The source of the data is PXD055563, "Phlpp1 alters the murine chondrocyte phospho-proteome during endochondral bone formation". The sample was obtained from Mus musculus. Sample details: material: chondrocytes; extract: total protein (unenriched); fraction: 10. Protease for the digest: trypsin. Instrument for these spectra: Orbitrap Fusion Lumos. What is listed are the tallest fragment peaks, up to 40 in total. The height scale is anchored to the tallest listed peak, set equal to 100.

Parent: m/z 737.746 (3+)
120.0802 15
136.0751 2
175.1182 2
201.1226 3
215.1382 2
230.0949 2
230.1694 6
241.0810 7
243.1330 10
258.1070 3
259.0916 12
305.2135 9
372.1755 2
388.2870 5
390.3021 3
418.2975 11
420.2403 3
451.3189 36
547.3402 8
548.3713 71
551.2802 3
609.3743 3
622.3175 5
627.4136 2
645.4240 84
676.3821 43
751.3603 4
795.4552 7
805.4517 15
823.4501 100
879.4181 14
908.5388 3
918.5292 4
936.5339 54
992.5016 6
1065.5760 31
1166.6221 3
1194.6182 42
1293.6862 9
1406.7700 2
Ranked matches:
* (+304.21)-IEEFLEEVLC(+57.02)PPK(+304.21) (confident)
Elemental formula: C89[13C]14H165N17[15N]4O29S
Monoisotopic mass: 2210.2154 Da
Matched intensity: 91%
Cleavages seen: 12 of 12
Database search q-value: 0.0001
Protein: Chloride intracellular channel protein 4 (Clic4, Q9QYB1)
Precursor neutral mass: 2210.216 Da
Order taken from the database: none
Identified fragments: F immonium (120.08) | int(LE-CO) (215.14) | int(EE-H2O) (241.08) | int(LE) (243.13) | int(EE) (259.09) | whole tag (305.21) | int(LEE) (372.18) | a1 (390.30) | b1 (418.30) | y1 (451.32) | b2 (547.34) | y2 (548.37) | y3-H2O (627.41) | y3 (645.42) | b3 (676.38) | a4 (795.46) | y4 (805.45) | b4 (823.45) | a5 (908.54) | y5 (918.53) | b5 (936.53) | b6 (1065.58) | a7 (1166.62) | b7 (1194.62) | b8 (1293.69) | b9 (1406.77)